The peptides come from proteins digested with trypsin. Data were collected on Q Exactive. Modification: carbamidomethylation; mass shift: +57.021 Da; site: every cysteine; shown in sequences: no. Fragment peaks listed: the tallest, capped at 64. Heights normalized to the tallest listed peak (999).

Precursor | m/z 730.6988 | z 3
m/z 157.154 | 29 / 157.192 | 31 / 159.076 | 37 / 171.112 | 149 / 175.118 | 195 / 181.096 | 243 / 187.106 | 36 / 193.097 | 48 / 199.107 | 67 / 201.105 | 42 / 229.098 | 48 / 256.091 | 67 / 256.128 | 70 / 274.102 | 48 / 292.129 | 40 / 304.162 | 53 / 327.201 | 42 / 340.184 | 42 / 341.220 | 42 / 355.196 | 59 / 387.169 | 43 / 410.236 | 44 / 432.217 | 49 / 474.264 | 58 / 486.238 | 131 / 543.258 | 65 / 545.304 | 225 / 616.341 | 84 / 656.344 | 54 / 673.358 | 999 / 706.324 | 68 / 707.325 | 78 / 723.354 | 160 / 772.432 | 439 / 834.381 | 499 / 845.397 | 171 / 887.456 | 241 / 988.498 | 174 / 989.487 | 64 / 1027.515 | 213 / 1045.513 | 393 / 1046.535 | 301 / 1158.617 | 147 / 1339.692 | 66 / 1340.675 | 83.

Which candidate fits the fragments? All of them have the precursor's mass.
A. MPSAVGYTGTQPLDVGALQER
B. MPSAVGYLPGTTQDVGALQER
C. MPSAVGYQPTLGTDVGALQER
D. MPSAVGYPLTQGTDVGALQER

C: MPSAVGYQPTLGTDVGALQER. b and y ions matched: 13 for A, 13 for B, 17 for C and 15 for D.

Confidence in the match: secure
What each peak is: {"175.118": "y_1 +R", "304.162": "y_2 +E", "432.217": "y_3 +Q", "545.304": "y_4 +L", "616.341": "y_5 +A", "673.358": "y_6 +G", "772.432": "y_7 +V", "887.456": "y_8 +D", "988.498": "y_9 +T", "1045.513": "y_10 +G", "1158.617": "y_11 +L", "229.098": "b_2 +MP", "387.169": "b_4 +SA", "486.238": "b_5 +V", "543.258": "b_6 +G", "706.324": "b_7 +Y", "834.381": "b_8 +Q", "656.344": "y_6-17", "1027.515": "y_10-18", "1339.692": "y_13-17", "201.105": "a_2", "159.076": "int SA", "171.112": "int AV", "181.096": "int PT-18", "199.107": "int PT", "256.091": "int GTD-18", "256.128": "int PSA", "274.102": "int GTD", "292.129": "int YQ", "341.220": "int VGAL", "355.196": "int PSAV"}